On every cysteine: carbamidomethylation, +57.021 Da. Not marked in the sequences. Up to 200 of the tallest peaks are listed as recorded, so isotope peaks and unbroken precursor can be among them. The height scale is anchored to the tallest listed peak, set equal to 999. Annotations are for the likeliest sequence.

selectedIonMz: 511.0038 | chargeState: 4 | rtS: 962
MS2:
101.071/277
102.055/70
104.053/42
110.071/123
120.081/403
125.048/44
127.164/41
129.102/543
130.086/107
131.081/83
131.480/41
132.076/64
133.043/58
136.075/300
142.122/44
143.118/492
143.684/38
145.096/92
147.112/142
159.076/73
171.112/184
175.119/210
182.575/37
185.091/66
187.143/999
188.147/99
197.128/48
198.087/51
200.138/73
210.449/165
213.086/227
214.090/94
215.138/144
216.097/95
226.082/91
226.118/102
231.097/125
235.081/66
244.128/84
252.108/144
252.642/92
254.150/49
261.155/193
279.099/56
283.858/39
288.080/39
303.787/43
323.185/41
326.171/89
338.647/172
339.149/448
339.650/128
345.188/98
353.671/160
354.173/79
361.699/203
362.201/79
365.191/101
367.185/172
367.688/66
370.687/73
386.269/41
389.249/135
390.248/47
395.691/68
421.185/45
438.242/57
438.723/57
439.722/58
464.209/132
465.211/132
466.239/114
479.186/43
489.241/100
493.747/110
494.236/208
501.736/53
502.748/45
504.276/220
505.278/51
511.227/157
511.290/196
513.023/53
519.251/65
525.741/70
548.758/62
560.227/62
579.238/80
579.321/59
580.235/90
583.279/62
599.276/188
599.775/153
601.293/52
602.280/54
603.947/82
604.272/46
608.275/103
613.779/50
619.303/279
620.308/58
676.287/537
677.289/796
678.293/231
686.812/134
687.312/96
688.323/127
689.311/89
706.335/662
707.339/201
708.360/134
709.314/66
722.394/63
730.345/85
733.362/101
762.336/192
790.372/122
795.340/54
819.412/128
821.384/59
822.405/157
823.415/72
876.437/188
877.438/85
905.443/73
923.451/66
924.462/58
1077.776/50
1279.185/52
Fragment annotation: 147.112 y1 | 261.155 y2 | 131.081 y2^2 | 389.249 y3 | 504.276 y4 | 252.642 y4^2 | 619.303 y5 | 706.335 y6 | 353.671 y6^2 | 819.412 y7 | 876.437 y8 | 438.723 y8^2 | 502.748 y9^2 | 215.138 b2 | 466.239 b4 | 579.321 b5 | 708.360 b6 | 822.405 b7 | 923.451 b8 | 519.251 b9^2 | 583.279 b10^2 | 129.102 y1-H2O | 130.086 y1-NH3 | 244.128 y2-NH3 | 601.293 y5-H2O | 602.280 y5-NH3 | 688.323 y6-H2O | 689.311 y6-NH3 | 493.747 y9-H2O^2 | 494.236 y9-NH3^2 | 197.128 b2-H2O | 905.443 b8-H2O | 187.143 a2 | 438.242 a4 | 365.191 int INH | 101.071 immonium Q | 102.055 immonium E | 110.071 immonium H | 188.147 a2+i | 354.173 y6^2+i | 505.278 y4+i | 620.308 y5+i | 707.339 y6+i | 823.415 b7+i | 877.438 y8+i | 924.462 b8+i
First choice: TINHLENTNQGLSN(deam)DKNK (confident, 99%)
Modified residues: deamidation on N14
Error: -0.5 ppm
Intensity explained: 41%
Bonds covered: 15 of 17
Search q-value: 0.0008
Precursor neutral mass: 2039.986 Da

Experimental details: The sample under study is from Actinia fragacea. The sample: extract: SDT buffer protein extract, trypsin digest. For digestion, trypsin was used. Acquisition details: instrument Q Exactive HF, fragmentation HCD.